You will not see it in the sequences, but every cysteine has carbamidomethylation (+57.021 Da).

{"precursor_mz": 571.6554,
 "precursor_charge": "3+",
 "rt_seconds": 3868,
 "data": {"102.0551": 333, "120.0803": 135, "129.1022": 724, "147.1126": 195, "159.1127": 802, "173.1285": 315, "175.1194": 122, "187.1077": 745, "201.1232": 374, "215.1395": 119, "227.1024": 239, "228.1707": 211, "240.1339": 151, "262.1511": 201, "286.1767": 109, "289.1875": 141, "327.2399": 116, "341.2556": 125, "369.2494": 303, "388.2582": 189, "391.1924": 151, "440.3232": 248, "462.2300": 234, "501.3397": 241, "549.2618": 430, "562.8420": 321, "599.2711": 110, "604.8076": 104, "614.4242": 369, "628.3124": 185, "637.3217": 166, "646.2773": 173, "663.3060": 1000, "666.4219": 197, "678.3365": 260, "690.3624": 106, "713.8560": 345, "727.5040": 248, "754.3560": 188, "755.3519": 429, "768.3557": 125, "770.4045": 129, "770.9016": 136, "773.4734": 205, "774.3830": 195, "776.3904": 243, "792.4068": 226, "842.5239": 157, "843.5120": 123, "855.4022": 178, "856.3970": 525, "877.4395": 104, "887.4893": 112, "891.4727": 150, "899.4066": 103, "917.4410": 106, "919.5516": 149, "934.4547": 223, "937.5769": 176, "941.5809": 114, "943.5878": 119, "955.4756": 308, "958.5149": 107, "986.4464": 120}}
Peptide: VKVIPELGTLNSAESR (very strong)
Modified residues: none; Elemental formula: C74H129N21O25; Theoretical neutral mass: 1711.9468 Da; Explained intensity: 32%; Cleavages seen: 13 of 15; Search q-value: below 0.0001; Precursor neutral mass: 1711.944 Da; Order not shown by the fragments: V1-K2, P5-E6
What each peak is:
E immonium	102.06
y1	175.12
b2	228.17
y2	262.15
b3	327.24
KVI internal	341.26
y3	391.19
b4	440.32
y4	462.23
y5	549.26
y12-H2O^2	628.31
y12^2	637.32
y6-NH3	646.28
y6	663.31
b6	666.42
y7	776.39
y8	877.44
y9-NH3	917.44
b9-H2O	919.55
y9	934.45
b9	937.58

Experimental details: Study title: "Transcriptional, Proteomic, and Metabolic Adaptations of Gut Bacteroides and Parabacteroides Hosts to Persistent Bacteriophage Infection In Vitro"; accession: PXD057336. Proteins were cut into peptides with trypsin. MS/MS on Orbitrap Exploris 480, fragmentation by HCD.